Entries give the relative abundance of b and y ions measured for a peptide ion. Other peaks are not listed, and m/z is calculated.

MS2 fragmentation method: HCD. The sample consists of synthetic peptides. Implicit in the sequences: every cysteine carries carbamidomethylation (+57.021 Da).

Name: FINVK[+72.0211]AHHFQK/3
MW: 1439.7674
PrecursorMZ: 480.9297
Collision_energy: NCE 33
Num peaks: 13
147.113 999 y1
261.160 204 b2
275.171 135 y2
375.203 195 b3
422.240 204 y3
484.259 287 y7^2+
533.793 200 y8^2+
559.299 452 y4
590.815 476 y9^2+
696.358 312 y5
767.395 436 y6
967.511 602 y7
1066.579 63 y8

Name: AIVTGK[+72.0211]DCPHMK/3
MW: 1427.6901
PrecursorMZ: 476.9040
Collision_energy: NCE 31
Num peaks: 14
147.113 663 y1
185.128 999 b2
278.153 235 y2
284.197 35 b3
379.208 30 b7^2+
385.245 13 b4
415.212 158 y3
507.750 39 b9^2+
512.265 349 y4
522.734 254 y8^2+
622.792 22 y10^2+
642.382 27 b6
787.323 21 y6
1044.460 111 y8

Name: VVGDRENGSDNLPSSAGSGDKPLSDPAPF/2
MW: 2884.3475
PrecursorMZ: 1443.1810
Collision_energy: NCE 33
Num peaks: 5
263.139 999 y2
843.425 351 y8
1029.460 415 b10
1228.070 764 b25^2+
1256.587 966 b12

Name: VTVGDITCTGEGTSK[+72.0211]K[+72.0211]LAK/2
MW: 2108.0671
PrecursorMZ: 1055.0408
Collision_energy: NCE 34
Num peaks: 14
147.113 300 y1
201.123 699 b2
218.150 253 y2
331.234 249 y3
357.213 294 b4
472.240 302 b5
531.350 573 y4
731.466 228 y5
818.498 249 y6
919.546 127 y7
976.567 703 y8
1105.610 322 y9
1162.631 999 y10
1263.679 571 y11

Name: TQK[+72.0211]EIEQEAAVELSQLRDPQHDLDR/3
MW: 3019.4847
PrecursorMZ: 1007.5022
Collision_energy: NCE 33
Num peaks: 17
175.119 373 y1
230.114 376 b2
403.230 305 y3
430.230 391 b3
559.272 209 b4
796.911 111 y13^2+
861.432 90 y14^2+
880.427 999 y7
910.966 179 y15^2+
946.485 199 y16^2+
982.003 380 y17^2+
1046.525 299 y18^2+
1110.554 427 y19^2+
1175.075 689 y20^2+
1231.617 672 y21^2+
1296.138 539 y22^2+
1396.197 541 y23^2+

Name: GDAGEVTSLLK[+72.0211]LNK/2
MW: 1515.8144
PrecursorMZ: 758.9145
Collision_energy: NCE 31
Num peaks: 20
147.113 741 y1
173.056 192 b2
244.093 437 b3
261.156 317 y2
301.114 376 b4
374.240 341 y3
430.157 301 b5
529.225 186 b6
574.356 397 y4
630.273 141 b7
687.440 301 y5
717.305 57 b8
730.404 252 y13^2+
800.524 209 y6
887.556 473 y7
943.473 8 b10
988.604 999 y8
1087.672 517 y9
1216.715 44 y10
1273.736 103 y11

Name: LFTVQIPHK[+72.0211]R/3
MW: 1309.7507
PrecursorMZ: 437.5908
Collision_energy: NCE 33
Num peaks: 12
175.119 233 y1
256.651 21 y3^2+
261.160 55 b2
305.177 117 y4^2+
375.235 69 y2
425.748 10 y6^2+
475.283 15 y7^2+
512.294 48 y3
609.347 999 y4
722.431 193 y5
850.489 237 y6
949.558 58 y7

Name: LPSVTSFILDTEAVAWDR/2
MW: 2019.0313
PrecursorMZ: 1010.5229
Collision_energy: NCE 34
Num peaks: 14
175.119 452 y1
211.144 196 b2
290.146 348 y2
298.176 246 b3
397.245 79 b4
547.262 110 y4
717.368 137 y6
718.364 74 y12^2+
947.458 114 y8
1062.485 164 y9
1175.569 247 y10
1288.653 111 y11
1522.754 999 y13
1623.801 88 y14

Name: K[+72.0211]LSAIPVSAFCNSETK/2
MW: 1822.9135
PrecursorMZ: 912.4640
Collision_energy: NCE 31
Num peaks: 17
147.113 230 y1
248.160 97 y2
314.207 929 b2
377.203 52 y3
401.239 764 b3
464.235 254 y4
472.277 999 b4
571.761 23 y10^2+
585.361 292 b5
680.850 11 b12^2+
712.348 16 y13^2+
812.406 55 y15^2+
868.514 53 b8
885.377 95 y7
1043.446 37 y9
1352.651 61 y12
1423.689 35 y13